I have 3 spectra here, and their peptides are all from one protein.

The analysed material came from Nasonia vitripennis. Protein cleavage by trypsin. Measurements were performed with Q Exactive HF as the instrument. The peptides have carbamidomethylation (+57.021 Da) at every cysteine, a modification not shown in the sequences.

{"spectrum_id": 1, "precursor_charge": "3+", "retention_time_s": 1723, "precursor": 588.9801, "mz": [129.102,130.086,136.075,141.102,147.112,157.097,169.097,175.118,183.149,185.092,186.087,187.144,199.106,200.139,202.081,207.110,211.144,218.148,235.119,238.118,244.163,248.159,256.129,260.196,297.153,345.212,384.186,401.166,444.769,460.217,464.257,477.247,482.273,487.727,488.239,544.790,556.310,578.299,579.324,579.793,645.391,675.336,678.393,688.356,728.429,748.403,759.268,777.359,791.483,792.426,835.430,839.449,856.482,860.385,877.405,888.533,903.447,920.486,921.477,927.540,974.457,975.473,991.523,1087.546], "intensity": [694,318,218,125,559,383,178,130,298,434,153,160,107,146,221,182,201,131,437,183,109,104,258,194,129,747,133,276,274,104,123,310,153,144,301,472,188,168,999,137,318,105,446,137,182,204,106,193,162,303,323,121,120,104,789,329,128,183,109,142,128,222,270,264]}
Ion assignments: 147.112 -> y1, 248.159 -> y2, 345.212 -> y3, 482.273 -> y4, 579.324 -> y5, 678.393 -> y6, 791.483 -> y7, 888.533 -> y8, 444.769 -> y8^2+, 200.139 -> b2, 477.247 -> b4, 675.336 -> b6, 877.405 -> b8, 974.457 -> b9, 487.727 -> b9^2+, 1087.546 -> b10, 129.102 -> y1-H2O, 130.086 -> y1-NH3, 464.257 -> y4-H2O, 297.153 -> b3-NH3, 460.217 -> b4-NH3, 860.385 -> b8-NH3, 183.149 -> internal PI-CO, 186.087 -> internal AN, 199.106 -> internal PT, 211.144 -> internal PI, 235.119 -> internal PH, 401.166 -> internal PTSD, 136.075 -> immonium Y
Sequence: KANYPTSDPIVPHPTK, 0.99
Likely interfering peptide: SPAQM[Oxidation]GNTLLK (2+), giving 185.092 -> b2, 256.129 -> b3, 260.196 -> y2, 384.186 -> b4, 645.391 -> y6, 792.426 -> y7, 920.486 -> y8, 991.523 -> y9

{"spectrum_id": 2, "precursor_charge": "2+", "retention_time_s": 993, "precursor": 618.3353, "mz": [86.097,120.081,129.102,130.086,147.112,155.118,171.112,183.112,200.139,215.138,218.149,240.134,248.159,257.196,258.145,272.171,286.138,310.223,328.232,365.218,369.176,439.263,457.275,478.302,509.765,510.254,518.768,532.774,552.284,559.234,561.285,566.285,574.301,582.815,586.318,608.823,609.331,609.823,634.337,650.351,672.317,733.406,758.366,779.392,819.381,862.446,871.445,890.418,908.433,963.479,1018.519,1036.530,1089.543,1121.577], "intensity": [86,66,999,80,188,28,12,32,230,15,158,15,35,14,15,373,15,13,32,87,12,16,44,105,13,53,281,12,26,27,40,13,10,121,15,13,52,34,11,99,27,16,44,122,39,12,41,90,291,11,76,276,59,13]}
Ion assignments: 147.112 -> y1, 218.149 -> y2, 365.218 -> y3, 478.302 -> y4, 650.351 -> y6, 779.392 -> y7, 908.433 -> y8, 1036.530 -> y9, 518.768 -> y9^2+, 582.815 -> y10^2+, 200.139 -> b2, 328.232 -> b3, 457.275 -> b4, 586.318 -> b5, 758.366 -> b7, 871.445 -> b8, 1018.519 -> b9, 509.765 -> b9^2+, 129.102 -> y1-H2O, 130.086 -> y1-NH3, 890.418 -> y8-H2O, 510.254 -> y9-NH3^2+, 574.301 -> y10-NH3^2+, 183.112 -> b2-NH3, 310.223 -> b3-H2O, 439.263 -> b4-H2O, 609.331 -> prec-H2O^2+, 609.823 -> prec-NH3^2+, 240.134 -> internal KE-H2O, 257.196 -> internal KK, 258.145 -> internal KE, 286.138 -> internal GDI, 86.097 -> immonium L/I, 120.081 -> immonium F
Sequence: AKKEEGDIFAK, 0.99

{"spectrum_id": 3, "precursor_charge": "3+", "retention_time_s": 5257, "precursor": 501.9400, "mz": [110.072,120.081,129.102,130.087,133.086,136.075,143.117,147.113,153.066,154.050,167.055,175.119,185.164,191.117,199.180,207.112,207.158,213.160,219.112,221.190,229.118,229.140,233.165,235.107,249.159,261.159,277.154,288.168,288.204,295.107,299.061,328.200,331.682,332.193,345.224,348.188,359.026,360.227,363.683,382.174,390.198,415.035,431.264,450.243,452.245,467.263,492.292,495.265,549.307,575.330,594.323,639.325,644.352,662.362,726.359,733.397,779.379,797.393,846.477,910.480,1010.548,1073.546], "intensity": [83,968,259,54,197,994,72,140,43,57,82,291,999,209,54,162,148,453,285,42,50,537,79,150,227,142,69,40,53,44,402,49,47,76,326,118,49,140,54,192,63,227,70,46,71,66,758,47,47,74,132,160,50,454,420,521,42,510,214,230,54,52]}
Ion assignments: 175.119 -> y1, 288.204 -> y2, 345.224 -> y3, 492.292 -> y4, 639.325 -> y5, 726.359 -> y6, 363.683 -> y6^2+, 797.393 -> y7, 910.480 -> y8, 1073.546 -> y9, 213.160 -> b2, 360.227 -> b3, 431.264 -> b4, 594.323 -> b5, 328.200 -> y3-NH3, 575.330 -> y5-CH4SO, 662.362 -> y6-CH4SO, 331.682 -> y6-CH4SO^2+, 733.397 -> y7-CH4SO, 779.379 -> y7-H2O, 390.198 -> y7-H2O^2+, 846.477 -> y8-CH4SO, 185.164 -> a2, 191.117 -> internal FA-CO, 207.112 -> internal AY-CO, 219.112 -> internal FA, 233.165 -> internal LF-CO, 235.107 -> internal AY, 249.159 -> internal YL-CO, 261.159 -> internal LF, 277.154 -> internal YL, 382.174 -> internal FAY, 120.081 -> immonium F, 136.075 -> immonium Y
Sequence: VLFAYLASM[Oxidation]FGLR, 0.99

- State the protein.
  Large ribosomal subunit protein eL6 (A0A7M7QWL5).

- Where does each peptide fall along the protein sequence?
  KANYPTSDPIVPHPTK (97-112), AKKEEGDIFAK (207-217), VLFAYLASMFGLR (251-263).

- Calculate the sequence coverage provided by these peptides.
  In residues: 40 of 273, or 15%.